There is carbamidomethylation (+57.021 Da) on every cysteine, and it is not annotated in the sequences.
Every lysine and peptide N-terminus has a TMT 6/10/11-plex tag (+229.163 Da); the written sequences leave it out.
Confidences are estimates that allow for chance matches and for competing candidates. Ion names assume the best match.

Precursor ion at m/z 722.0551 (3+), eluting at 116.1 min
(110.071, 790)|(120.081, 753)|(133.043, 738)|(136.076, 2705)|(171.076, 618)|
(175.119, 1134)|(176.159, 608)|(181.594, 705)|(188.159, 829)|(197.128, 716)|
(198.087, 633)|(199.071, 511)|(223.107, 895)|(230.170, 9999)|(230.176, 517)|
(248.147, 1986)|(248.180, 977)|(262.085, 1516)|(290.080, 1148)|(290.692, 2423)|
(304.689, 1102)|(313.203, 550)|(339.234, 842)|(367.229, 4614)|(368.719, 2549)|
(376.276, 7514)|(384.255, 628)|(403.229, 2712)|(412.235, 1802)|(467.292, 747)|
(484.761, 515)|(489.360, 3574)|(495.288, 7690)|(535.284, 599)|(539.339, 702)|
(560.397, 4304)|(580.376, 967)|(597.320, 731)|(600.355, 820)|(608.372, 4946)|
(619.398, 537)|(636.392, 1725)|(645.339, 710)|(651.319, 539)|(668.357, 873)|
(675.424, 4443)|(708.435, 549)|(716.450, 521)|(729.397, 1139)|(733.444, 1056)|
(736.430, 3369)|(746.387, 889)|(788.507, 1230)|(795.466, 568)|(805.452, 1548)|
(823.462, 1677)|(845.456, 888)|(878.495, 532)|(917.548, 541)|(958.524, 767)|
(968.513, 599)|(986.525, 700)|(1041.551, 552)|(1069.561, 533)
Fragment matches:
* 376.276 = y1+
* 489.360 = y2+
* 560.397 = y3+
* 675.424 = y4+
* 788.507 = y5+
* 917.548 = y6+
* 367.229 = b1+
* 495.288 = b2+
* 248.147 = b2++
* 608.372 = b3+
* 304.689 = b3++
* 736.430 = b4+
* 368.719 = b4++
* 823.462 = b5+
* 412.235 = b5++
* 986.525 = b6+
* 805.452 = b5-H2O+
* 403.229 = b5-H2O++
* 968.513 = b6-H2O+
* 484.761 = b6-H2O++
* 1069.561 = b7-H2O+
* 535.284 = b7-H2O++
* 339.234 = a1+
* 467.292 = a2+
* 580.376 = a3+
* 708.435 = a4+
* 795.466 = a5+
* 958.524 = a6+
* 262.085 = int TC
* 290.080 = int CE
* 110.071 = H immonium
* 133.043 = C(cam) immonium
* 136.076 = Y immonium
* 230.170 = whole tag
Possible sequences:
- HQIQSYTCEIDALK - confident
Formula: C89[13C]8H156N22[15N]2O29S
Matched intensity: 76%
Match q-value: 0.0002
Measured neutral mass: 2163.143 Da
Order not shown by the fragments: T7-C8

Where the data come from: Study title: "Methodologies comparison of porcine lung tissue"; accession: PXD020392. The sample originates from Sus scrofa domesticus. The enzyme used for digestion was trypsin. Fragmentation by HCD; spectra measured on Orbitrap Fusion Lumos.